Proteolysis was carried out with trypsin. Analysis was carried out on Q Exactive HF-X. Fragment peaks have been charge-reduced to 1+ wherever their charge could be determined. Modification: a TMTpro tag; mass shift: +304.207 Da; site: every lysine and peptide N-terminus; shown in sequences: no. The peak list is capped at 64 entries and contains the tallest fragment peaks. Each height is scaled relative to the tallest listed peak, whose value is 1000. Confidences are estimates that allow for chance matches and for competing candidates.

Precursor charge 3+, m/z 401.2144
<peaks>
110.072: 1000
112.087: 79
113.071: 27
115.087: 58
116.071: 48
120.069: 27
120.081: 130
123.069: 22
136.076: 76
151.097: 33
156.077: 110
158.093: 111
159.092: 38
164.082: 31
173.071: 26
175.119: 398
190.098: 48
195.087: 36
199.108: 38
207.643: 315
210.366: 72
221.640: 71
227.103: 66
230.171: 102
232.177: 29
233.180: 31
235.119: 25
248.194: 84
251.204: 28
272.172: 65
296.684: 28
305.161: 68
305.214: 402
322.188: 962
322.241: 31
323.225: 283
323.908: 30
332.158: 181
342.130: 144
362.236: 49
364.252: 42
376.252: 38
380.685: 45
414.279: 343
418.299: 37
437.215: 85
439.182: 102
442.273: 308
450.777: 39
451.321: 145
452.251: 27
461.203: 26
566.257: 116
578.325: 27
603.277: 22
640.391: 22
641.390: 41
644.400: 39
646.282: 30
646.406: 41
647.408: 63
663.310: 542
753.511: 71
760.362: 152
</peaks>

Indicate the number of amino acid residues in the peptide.
A total of 7 residues.

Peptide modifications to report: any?
The answer is no.

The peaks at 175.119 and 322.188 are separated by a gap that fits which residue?
Observed difference: 147.069. Matching residue: phenylalanine (F). Residue mass: 147.068.

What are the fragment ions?
175.119 = y1 | 322.188 = y2 | 437.215 = y3 | 566.257 = y4 | 663.310 = y5 | 332.158 = y5^2+ | 760.362 = y6 | 380.685 = y6^2+ | 442.273 = b1 | 221.640 = b1^2+ | 158.093 = y1-NH3 | 305.161 = y2-NH3 | 646.282 = y5-NH3 | 414.279 = a1 | 199.108 = int(PE-CO) | 227.103 = int(PE) | 342.130 = int(PED) | 439.182 = int(PPED) | 110.072 = imm(H) | 112.087 = imm(R-NH3) | 120.081 = imm(F) | 305.214 = whole tag

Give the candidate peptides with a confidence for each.
HPPEDFR 0.99

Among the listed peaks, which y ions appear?
y1, y2, y3, y4, y5 and y6.

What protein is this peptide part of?
RNA-binding protein 12B (RBM12B, Q8IXT5), residues 553 to 559.